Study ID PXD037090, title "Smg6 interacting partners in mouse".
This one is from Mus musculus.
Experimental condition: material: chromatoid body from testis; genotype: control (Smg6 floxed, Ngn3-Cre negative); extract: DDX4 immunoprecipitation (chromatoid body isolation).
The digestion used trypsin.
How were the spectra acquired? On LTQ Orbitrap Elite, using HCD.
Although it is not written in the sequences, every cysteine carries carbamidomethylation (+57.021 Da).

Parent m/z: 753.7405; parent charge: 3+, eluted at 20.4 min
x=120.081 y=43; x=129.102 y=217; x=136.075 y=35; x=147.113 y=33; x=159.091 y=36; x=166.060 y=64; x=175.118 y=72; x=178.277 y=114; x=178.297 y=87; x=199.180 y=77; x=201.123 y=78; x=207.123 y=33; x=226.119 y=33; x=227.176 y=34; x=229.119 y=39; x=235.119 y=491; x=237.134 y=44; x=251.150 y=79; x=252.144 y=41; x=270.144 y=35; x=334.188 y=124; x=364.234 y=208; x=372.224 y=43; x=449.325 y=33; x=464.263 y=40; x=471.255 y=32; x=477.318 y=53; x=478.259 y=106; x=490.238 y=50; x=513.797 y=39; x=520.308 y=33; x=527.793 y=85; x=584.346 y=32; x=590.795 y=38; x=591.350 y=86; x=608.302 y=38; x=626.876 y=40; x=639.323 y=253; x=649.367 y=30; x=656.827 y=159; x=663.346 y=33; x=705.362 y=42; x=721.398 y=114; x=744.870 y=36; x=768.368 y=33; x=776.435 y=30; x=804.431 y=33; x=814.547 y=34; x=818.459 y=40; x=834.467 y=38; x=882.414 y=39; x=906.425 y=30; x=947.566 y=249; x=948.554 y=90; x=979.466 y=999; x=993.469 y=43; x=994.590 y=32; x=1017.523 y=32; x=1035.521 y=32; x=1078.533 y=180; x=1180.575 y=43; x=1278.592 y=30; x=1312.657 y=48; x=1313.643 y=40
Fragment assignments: 175.118 = y1 +R, 639.323 = y5, 768.368 = y6 +E, 882.414 = y7 +N, 979.466 = y8 +P, 490.238 = y8++, 1078.533 = y9 +V, 608.302 = y10++ +H, 1312.657 = y11 +P, 656.827 = y11++, 227.176 = b2 +LI, 364.234 = b3 +H, 477.318 = b4 +L, 947.566 = b8, 199.180 = a2, 449.325 = a4, 201.123 = ID-CO internal, 207.123 = PH-CO internal, 229.119 = ID internal, 235.119 = PH internal, 237.134 = HV internal, 251.150 = IH internal, 334.188 = PHV internal, 471.255 = NKID internal, 136.075 = imm Y
Peptide call: LIHLNKIDPHVPNEMLYGR
Reliability: firm, 99%
PTMs: none
Theoretical neutral mass: 2258.1994 Da
Precursor error: +0.1 ppm
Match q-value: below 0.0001
Measured neutral mass: 2258.200 Da